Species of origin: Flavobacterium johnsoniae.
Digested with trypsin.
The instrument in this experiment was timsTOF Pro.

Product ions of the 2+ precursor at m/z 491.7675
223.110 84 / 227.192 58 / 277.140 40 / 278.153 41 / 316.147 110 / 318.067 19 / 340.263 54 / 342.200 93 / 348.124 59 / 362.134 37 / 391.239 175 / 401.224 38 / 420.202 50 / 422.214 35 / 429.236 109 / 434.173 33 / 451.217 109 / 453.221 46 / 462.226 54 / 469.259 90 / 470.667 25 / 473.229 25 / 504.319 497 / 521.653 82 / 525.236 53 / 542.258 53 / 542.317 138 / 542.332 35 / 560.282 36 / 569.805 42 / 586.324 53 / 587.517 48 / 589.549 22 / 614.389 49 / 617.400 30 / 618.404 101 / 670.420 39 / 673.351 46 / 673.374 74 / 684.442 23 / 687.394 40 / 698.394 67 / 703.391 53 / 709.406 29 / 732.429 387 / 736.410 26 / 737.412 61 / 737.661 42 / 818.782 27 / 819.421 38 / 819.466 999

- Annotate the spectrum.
  278.153 → y2 +MK
391.239 → y3 +L
504.319 → y4 +L
617.400 → y5 +I
732.429 → y6 +D
819.466 → y7 +S
401.224 → y7-H2O^2
348.124 → b3-H2O
223.110 → a2
316.147 → int SDI
342.200 → int DIL
429.236 → int SDIL

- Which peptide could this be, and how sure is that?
  YSDILLMK (confidence 99%)

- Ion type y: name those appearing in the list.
  y2, y3, y4, y5, y6 and y7.

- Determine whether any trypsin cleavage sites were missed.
  No, none.

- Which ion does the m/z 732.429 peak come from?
  m/z 732.429 represents y6, namely the last 6 residues (DILLMK), charge 1+.